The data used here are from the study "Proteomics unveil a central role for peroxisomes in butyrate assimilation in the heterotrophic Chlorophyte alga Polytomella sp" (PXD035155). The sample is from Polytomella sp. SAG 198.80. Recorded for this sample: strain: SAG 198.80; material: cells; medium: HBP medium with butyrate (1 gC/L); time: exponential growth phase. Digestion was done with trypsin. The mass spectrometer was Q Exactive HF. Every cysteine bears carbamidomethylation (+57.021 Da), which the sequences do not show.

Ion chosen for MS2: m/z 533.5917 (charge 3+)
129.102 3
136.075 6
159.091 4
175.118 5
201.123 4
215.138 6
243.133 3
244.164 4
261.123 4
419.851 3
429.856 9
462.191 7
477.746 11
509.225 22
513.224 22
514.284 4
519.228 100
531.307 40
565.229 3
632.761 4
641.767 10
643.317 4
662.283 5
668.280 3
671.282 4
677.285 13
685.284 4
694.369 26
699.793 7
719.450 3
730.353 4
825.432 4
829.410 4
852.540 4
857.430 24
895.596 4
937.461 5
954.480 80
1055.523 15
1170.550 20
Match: LEWDTPYYPMKR
ID confidence: confident, 99%
PTMs: none | Chemical formula: C75H107N17O20S | Matched intensity: 50% | Source protein: UDP-glucose 6-dehydrogenase (PPAR00522_LOCUS13861, A0A7S0YIZ8) | Position in protein: 382-393 | Order taken from the database: L1-E2, P9-K11
Matched peaks: y1 = 175.118; y4 = 531.307; y5 = 694.369; y6 = 857.430; y7 = 954.480; y7(2+) = 477.746; y8 = 1055.523; y9 = 1170.550; b2 = 243.133; y4-NH3 = 514.284; y7-NH3 = 937.461; a2 = 215.138; internal-PY = 261.123; imm Y = 136.075; imm W = 159.091